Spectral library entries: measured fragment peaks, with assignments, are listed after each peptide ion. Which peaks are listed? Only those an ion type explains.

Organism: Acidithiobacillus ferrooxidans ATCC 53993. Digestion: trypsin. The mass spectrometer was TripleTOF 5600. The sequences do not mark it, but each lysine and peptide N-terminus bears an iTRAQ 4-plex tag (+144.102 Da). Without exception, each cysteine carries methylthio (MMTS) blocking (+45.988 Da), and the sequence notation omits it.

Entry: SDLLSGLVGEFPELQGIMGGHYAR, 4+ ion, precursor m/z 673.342
1428.693	26 = y13
1331.631	18 = y12
1313.668	9 = y12-H2O
1202.592	31 = y11
1089.514	48 = y10
1072.494	26 = y10-NH3
961.461	86 = y9
944.449	9 = y9-NH3
904.455	23 = y8
830.463	30 = b7
791.363	60 = y7
717.390	75 = b6
699.374	51 = b6-H2O
660.379	8 = b5
660.321	53 = y6
642.357	34 = b5-H2O
603.292	16 = y5
573.332	45 = b4
468.240	10 = internal PELQ
460.253	86 = b3
432.257	20 = a3
409.218	16 = y3
347.168	100 = b2
299.169	9 = internal LQG
242.148	9 = internal LQ
120.083	31 = imm F
110.074	19 = imm H
Match probability: 99%

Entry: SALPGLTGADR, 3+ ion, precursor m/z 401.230
689.370	10 = y7
519.256	19 = y5
418.206	75 = y4
416.264	100 = b3
388.264	43 = a3
303.181	85 = b2
232.144	33 = b1
175.120	30 = y1
158.090	26 = y1-NH3
145.111	66 = tag ion
Match probability: 90%

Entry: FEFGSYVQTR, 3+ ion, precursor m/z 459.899
857.390	6 = b6-H2O
712.352	9 = b5
694.328	48 = b5-H2O
684.346	17 = a5
666.349	28 = y5
625.303	20 = b4
568.286	38 = b3
540.293	20 = a3
503.290	85 = y4
485.283	5 = y4-H2O
421.219	62 = b2
404.224	84 = y3
393.227	24 = a2
387.203	41 = y3-NH3
386.221	13 = y3-H2O
292.180	40 = b1
276.168	31 = y2
264.183	18 = a1
259.144	18 = y2-NH3
136.078	100 = imm Y
Match probability: 99%

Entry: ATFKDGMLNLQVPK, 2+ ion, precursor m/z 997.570
1606.885	21 = b12
1589.868	3 = b12-NH3
1578.888	4 = a12
1507.806	35 = b11
1379.753	21 = b10
1266.674	28 = b9
1152.633	13 = b8
1039.536	16 = b7
908.490	12 = b6
851.488	23 = b5
736.452	11 = b4
625.324	3 = b9-NH3 2+
598.363	6 = y4-NH3
520.276	4 = b7 2+
487.333	9 = y3
436.261	3 = a3
388.267	100 = y2
370.254	3 = y2-H2O
317.190	4 = b2
291.216	14 = y1
216.147	3 = b1
Match probability: 99%